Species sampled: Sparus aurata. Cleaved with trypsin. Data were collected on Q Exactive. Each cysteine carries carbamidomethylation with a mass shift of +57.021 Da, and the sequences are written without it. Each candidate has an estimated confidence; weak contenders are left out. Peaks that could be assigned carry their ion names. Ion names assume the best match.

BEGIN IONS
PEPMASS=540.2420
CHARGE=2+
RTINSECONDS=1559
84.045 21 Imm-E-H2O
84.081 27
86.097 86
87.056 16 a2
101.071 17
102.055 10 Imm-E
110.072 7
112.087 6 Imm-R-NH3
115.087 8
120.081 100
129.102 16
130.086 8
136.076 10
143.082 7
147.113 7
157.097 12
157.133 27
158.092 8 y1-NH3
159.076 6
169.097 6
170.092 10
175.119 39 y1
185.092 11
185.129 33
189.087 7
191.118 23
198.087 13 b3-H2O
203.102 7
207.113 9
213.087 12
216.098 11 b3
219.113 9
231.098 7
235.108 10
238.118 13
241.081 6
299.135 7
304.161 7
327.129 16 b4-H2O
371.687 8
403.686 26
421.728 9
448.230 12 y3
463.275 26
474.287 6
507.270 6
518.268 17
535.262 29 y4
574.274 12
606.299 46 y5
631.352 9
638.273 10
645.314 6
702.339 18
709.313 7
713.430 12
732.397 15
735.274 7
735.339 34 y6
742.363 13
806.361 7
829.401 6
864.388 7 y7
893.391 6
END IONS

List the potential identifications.
GGTEEASSWR
Est. probability: 99%
Not ruled out: nothing close

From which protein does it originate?
Eukaryotic translation initiation factor 3 subunit A (EIF3A, A0A671XTV4), residues 1126 to 1135.

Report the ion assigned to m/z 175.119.
m/z 175.119 is y1: the last residue (R), charge 1+.

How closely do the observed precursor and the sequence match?
With a calculated m/z of 540.2413, the error comes to +1.4 ppm.